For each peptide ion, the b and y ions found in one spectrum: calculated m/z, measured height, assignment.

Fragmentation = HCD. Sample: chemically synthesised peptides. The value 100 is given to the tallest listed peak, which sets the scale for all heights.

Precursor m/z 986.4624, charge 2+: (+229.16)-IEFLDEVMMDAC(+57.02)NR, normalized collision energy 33
```text
520.230 100 y4
472.297 48 b2
343.254 39 b1
847.476 37 b5
1125.449 34 y9
976.519 33 b6
619.365 24 b3
1075.587 24 b7
175.119 16 y1
732.449 16 b4
1240.475 15 y10
1452.695 13 b10
1500.628 12 y12
996.406 10 y8
1206.628 7 b8
897.338 6 y7
289.162 5 y2
1353.560 5 y11
1629.671 5 y13
635.257 4 y5
```

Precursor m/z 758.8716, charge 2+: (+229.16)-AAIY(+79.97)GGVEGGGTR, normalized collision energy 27
```text
301.207 100 b1
447.231 88 y5
372.244 68 b2
1070.512 40 b8
485.328 36 b3
732.363 33 y8
1216.536 33 y12
175.119 27 y1
1145.499 27 y11
728.358 20 b4
941.469 19 b7
576.274 17 y6
789.385 17 y9
390.210 15 y4
1032.415 15 y10
333.188 11 y3
842.401 9 b6
276.167 7 y2
1184.555 7 b10
675.342 6 y7
1127.534 6 b9
1241.577 5 b11
785.380 4 b5
1342.624 4 b12
```

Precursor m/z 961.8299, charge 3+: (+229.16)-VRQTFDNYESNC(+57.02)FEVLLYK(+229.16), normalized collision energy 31
```text
539.339 100 y2
652.423 83 y3
765.507 80 y4
376.276 52 y1
1010.457 51 b14^2+
488.774 37 b6^2+
864.576 37 y5
1059.991 25 b15^2+
993.618 24 y6
691.849 20 b9^2+
872.402 19 b12^2+
945.936 14 b13^2+
1116.533 14 b16^2+
976.541 13 b6
1140.687 13 y7
792.386 12 b11^2+
735.365 8 b10^2+
1382.690 7 b9
545.796 6 b7^2+
1300.717 6 y8
627.327 5 b8^2+
1090.584 5 b7
1253.648 4 b8
1583.765 4 b11
329.239 3 b1
861.514 3 b5
1173.075 3 b17^2+
1501.792 3 y10
```

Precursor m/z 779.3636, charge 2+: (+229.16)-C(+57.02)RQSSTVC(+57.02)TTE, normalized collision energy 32
```text
604.789 100 b8^2+
655.313 86 b9^2+
705.837 85 b10^2+
249.108 46 y2
524.774 45 b7^2+
475.240 29 b6^2+
1048.541 28 b7
510.186 20 y4
148.060 12 y1
1208.571 10 b8
350.156 9 y3
949.472 7 b6
```

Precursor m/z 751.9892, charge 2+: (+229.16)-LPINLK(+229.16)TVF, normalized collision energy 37
```text
1160.724 100 y8
343.254 72 b1
950.587 19 y6
619.915 18 b7^2+
723.460 18 y4
569.392 12 b6^2+
667.434 11 b4
836.544 10 y5
669.450 9 b8^2+
440.307 6 b2
780.518 6 b5
1063.671 6 y7
553.391 5 b3
166.086 1 y1
```

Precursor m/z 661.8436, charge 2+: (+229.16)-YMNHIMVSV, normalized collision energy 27
```text
510.254 100 b6^2+
444.734 81 b5^2+
559.788 68 b7^2+
388.192 53 b4^2+
603.304 25 b8^2+
775.376 18 b4
888.460 12 b5
205.118 7 y2
638.317 6 b3
435.227 5 y4
304.187 3 y3
1019.500 3 b6
```

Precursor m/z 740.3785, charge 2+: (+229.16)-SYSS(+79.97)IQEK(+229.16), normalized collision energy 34
```text
376.276 100 y1
317.202 70 b1
505.318 49 y2
480.266 48 b2
746.461 44 y4
567.298 40 b3
633.377 39 y3
1104.481 13 b7
```

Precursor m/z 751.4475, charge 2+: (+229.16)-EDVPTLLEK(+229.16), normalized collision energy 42
```text
474.240 100 b2
376.276 20 y1
573.308 18 b3
929.587 14 y6
505.318 13 y2
359.213 12 b1
618.402 9 y3
771.409 6 b5
731.486 4 y4
884.493 4 b6
670.361 3 b4
832.534 3 y5
1028.655 3 y7
997.577 2 b7
1126.619 1 b8
```

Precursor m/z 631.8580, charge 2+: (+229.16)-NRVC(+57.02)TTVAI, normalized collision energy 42
```text
481.258 100 b6^2+
530.792 44 b7^2+
132.102 38 y1
203.139 32 y2
430.734 22 b5^2+
961.509 21 b6
566.311 17 b8^2+
380.210 11 b4^2+
860.461 8 b5
1060.577 8 b7
344.213 7 b1
500.314 7 b2
599.383 3 b3
919.503 3 y8
1131.614 3 b8
```

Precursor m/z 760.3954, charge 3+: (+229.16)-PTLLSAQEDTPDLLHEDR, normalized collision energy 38
```text
541.355 100 b3
654.439 89 b4
741.471 80 b5
994.495 75 y8
556.247 55 y4
782.416 50 y6
175.119 46 y1
812.508 39 b6
428.271 31 b2
497.751 30 y8^2+
669.331 30 y5
290.146 25 y2
419.188 24 y3
940.567 22 b7
278.627 21 y4^2+
897.442 18 y7
1095.543 18 y9
1184.636 14 b9
1210.570 14 y10
335.169 7 y5^2+
1069.609 7 b8
391.711 6 y6^2+
1339.612 6 y11
449.225 4 y7^2+
548.275 4 y9^2+
1285.684 3 b10
1467.671 2 y12
1497.763 2 b12
```

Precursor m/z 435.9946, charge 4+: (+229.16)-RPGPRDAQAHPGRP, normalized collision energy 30
```text
426.246 100 y4
439.244 35 b10^3+
589.833 34 b9^2+
213.627 20 y4^2+
303.514 13 b6^3+
329.193 13 y3
658.363 12 b10^2+
554.315 10 b8^2+
369.879 9 b8^3+
393.558 9 b9^3+
454.767 7 b6^2+
563.305 5 y5
678.350 5 y13^2+
282.156 4 y5^2+
417.222 4 y8^2+
193.639 3 b1^2+
386.271 3 b1
490.285 3 b7^2+
116.071 2 y1
327.193 2 b7^3+
452.569 2 y13^3+
490.602 2 b12^3+
833.438 2 y8
```

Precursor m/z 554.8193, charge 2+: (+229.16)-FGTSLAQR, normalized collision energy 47
```text
175.119 100 y1
622.340 80 b4
535.308 32 b3
735.424 21 b5
377.239 17 b1
434.260 14 b2
303.178 12 y2
732.400 11 y7
374.215 9 y3
487.299 8 y4
574.331 8 y5
806.461 6 b6
675.378 3 y6
```

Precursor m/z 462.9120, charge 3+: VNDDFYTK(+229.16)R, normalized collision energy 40
```text
472.282 100 y5^2+
175.119 78 y1
529.795 42 y6^2+
644.330 32 y8^2+
398.748 26 y4^2+
587.309 23 y7^2+
317.216 16 y3^2+
266.692 8 y2^2+
214.119 7 b2
796.488 6 y4
633.424 5 y3
943.556 3 y5
532.377 2 y2
```

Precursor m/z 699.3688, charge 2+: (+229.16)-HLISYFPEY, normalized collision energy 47
```text
367.229 100 b1
480.313 83 b2
593.397 33 b3
680.429 30 b4
182.081 10 y1
408.177 6 y3
843.493 5 b5
340.718 4 b4^2+
311.124 2 y2
```